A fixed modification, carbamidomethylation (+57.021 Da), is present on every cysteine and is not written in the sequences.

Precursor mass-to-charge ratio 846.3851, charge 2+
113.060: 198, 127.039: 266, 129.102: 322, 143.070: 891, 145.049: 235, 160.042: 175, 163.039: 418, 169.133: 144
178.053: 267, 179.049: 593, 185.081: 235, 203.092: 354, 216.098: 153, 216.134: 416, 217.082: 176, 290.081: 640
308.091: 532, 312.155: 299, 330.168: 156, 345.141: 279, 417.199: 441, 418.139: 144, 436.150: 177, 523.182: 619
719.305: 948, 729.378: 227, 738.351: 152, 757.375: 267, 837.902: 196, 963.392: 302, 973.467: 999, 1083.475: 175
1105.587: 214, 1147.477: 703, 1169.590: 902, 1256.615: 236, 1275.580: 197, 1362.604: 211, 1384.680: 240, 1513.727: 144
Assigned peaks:
b9 973.467
y6 719.305
b11 1169.590
y10 1147.477
y2-H2O 290.081
y4 523.182
y1 179.049
y2 308.091
b4 417.199
internal SK 216.134
y8 963.392
b3-H2O 312.155
internal SQE 345.141
b13 1384.680
b12 1256.615
b7 729.378
b11-CH4SO 1105.587
y12 1362.604
y11 1275.580
y3 436.150
b2 217.082
y10-CH4SO 1083.475
b3 330.168
internal SQ 216.098
y13++ 738.351
y3-H2O 418.139
b14 1513.727
Candidate peptides:
* DTLSKPSPM[+15.9949]PVSQEC, 99%
PTMs: oxidation on M9
Bond coverage: 10 of 14
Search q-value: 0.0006
Protein match: Chromogranin-A (CHGA, P10645)
Residues: 42-56
Organism: Homo sapiens

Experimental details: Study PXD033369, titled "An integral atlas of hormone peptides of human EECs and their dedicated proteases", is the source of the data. This one is from Homo sapiens. The sample: genotype: CPE knockout. The peptides under study were measured in the absence of a protease digestion step. The mass spectrometer used for acquisition was Orbitrap Exploris 480.